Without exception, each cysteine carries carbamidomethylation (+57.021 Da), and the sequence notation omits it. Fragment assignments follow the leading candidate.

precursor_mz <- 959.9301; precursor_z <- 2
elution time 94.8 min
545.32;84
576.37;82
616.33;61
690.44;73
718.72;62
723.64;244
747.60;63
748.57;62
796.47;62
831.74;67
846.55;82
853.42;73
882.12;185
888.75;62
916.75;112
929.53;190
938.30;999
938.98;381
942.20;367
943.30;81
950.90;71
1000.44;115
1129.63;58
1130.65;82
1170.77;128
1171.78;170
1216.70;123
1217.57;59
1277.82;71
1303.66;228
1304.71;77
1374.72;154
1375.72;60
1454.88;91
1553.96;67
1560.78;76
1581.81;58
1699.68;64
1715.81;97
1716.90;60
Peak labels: 723.64 (y13^2+), 1303.66 (y11), 882.12 (y16^2+), 1374.72 (y12), 1216.70 (y10), 1000.44 (y8), 1715.81 (b15), 545.32 (b5), 846.55 (y15^2+), 576.37 (y5), 1304.71 (y11 13C), 1560.78 (y14), 690.44 (y6), 853.42 (y7), 616.33 (b6), 1375.72 (y12 13C), 1716.90 (b15 13C), 1217.57 (y10 13C), 1129.63 (y9)
Peptide: (carb)-LAMDAASSEFYNKEDGK 85%; anything else 15%
PTMs: carbamylation on the N-terminus
Chemical formula: C81H123N21O31S
Monoisotopic mass: 1917.8415 Da
Explained intensity: 38%
Bond coverage: 13 of 16
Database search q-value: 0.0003
Source protein: Enolase (eno, P37869)
Taxon: Bacillus subtilis
Measured neutral mass: 1917.846 Da
Order not shown by the fragments: K13-D15, G16-K17

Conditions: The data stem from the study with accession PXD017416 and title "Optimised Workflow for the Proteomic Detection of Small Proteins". Taxonomy: Bacillus subtilis subsp. subtilis str. 168. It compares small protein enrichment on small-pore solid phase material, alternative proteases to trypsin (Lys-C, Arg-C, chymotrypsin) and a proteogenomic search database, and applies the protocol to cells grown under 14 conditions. Sample details: strain: 168 trp+; material: cells; extract: Lys-C digest; method: LTQ Orbitrap Elite, CID. The enzyme used for digestion was trypsin. Dissociation method: CID. MS2 resolution: low (0.5 m/z tolerance).